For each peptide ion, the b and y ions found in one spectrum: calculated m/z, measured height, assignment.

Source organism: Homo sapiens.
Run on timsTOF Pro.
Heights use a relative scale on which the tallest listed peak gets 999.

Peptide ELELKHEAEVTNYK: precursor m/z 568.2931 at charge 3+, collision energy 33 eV
310.18 = 337 y2
424.22 = 543 y3
525.27 = 879 y4
545.76 = 597 y9++
609.81 = 999 y10++
624.34 = 771 y5
730.87 = 98 y12++
753.38 = 608 y6
824.41 = 739 y7
879.46 = 98 b7
953.46 = 586 y8
1090.52 = 521 y9

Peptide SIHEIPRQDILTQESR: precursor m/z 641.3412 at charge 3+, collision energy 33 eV
338.18 = 699 b3
467.22 = 200 b4
620.30 = 391 y5
623.33 = 533 y10++
671.86 = 674 y11++
728.40 = 924 y12++
733.38 = 575 y6
792.92 = 999 y13++
861.45 = 774 y14++
1076.55 = 75 b9

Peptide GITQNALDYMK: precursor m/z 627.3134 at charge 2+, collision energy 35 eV
272.16 = 999 b3
400.22 = 599 b4
441.22 = 336 y3
556.24 = 448 y4
669.33 = 352 y5
740.36 = 512 y6
854.41 = 567 y7
982.47 = 616 y8
1083.51 = 200 y9